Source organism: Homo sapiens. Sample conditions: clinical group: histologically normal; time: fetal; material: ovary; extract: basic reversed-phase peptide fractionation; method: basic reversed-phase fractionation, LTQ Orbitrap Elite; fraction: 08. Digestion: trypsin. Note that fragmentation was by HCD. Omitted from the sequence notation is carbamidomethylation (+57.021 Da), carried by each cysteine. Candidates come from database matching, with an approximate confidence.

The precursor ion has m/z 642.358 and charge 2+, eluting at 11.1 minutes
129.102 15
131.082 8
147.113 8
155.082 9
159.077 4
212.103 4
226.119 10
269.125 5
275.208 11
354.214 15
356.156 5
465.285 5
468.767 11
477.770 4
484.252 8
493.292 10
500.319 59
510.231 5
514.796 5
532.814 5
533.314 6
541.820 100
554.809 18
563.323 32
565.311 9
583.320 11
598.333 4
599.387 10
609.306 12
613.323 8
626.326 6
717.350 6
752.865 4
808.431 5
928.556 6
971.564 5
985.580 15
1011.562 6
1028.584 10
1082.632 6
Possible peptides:
1. (+43.01)-SAPGGGSKVPQKK (99%)
Modifications: carbamylation on the N-terminus; Chemical formula: C54H94N18O18; Theoretical neutral mass: 1282.6993 Da; Protein: Nucleophosmin (NPM1, P06748); Location: 143-155; Observed mass: 1282.701 Da
Identified fragments:
129.102 15 y1-H2O
131.082 8 none
147.113 8 y1
155.082 9 PG internal
159.077 4 none
212.103 4 PGG internal
226.119 10 PQ internal
269.125 5 PGGG internal
275.208 11 y2
354.214 15 PQK internal
356.156 5 b4
465.285 5 none
468.767 11 none
477.770 4 none
484.252 8 PGGGSK internal
493.292 10 y10(2+)
500.319 59 y4
510.231 5 none
514.796 5 none
532.814 5 y11-H2O(2+)
533.314 6 y11-H2O(2+)+i
541.820 100 y11(2+)
554.809 18 none
563.323 32 none
565.311 9 none
583.320 11 none
598.333 4 none
599.387 10 y5
609.306 12 none
613.323 8 none
626.326 6 none
717.350 6 none
752.865 4 none
808.431 5 none
928.556 6 y9
971.564 5 none
985.580 15 y10
1011.562 6 none
1028.584 10 none
1082.632 6 y11